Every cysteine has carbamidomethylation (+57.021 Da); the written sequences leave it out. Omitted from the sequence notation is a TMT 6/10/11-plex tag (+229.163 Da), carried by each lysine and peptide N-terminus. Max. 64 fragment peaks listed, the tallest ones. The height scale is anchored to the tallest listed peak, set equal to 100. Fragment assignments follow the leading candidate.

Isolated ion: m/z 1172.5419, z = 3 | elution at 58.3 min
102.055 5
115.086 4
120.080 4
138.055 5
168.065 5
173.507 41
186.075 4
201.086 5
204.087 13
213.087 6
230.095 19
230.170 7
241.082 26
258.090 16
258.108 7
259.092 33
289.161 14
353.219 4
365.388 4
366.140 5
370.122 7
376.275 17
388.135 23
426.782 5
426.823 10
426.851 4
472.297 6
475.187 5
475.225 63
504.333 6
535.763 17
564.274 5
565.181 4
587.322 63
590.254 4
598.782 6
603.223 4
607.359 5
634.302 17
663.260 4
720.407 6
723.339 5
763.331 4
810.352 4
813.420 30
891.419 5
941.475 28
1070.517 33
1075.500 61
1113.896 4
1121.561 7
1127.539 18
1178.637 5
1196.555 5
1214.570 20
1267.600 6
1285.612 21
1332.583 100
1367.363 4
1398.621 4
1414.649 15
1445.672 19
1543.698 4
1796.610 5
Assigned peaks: {"289.16": "y2", "475.23": "y4", "590.25": "y5", "891.42": "y8", "1075.50": "y10", "1332.58": "y12", "1445.67": "y13", "723.34": "y13++", "472.30": "b2", "587.32": "b3", "813.42": "b5", "941.48": "b6", "1070.52": "b7", "1127.54": "b8", "1214.57": "b9", "1285.61": "b10", "1414.65": "b11", "1543.70": "b12", "1196.56": "b9-H2O", "1267.60": "b10-H2O", "201.09": "AE internal", "213.09": "DP internal", "230.10": "PC-CO internal", "241.08": "EE-H2O internal", "258.09": "PC internal", "258.11": "EQ internal", "259.09": "EE internal", "370.12": "EEE-H2O internal", "388.14": "EEE internal", "102.06": "Imm-E", "230.17": "tag ion"}
Putative IDs:
  LEDPEQEGSAEEEELGVLPCPSTSLDGENR: 99%
Mods: only the fixed ones
Chemical formula: C142[13C]4H232N37[15N]O60S
Intensity explained: 74%
Bonds covered: 17 of 29
Protein's organism: Homo sapiens
Order taken from the database: L1-E2, P4-E5, E13-V17, P19-C20, P21-S22, T23-L25, G27-E28, N29-R30

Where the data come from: Source organism: Homo sapiens. The digestion used trypsin. Instrument and fragmentation method: LTQ Orbitrap, HCD.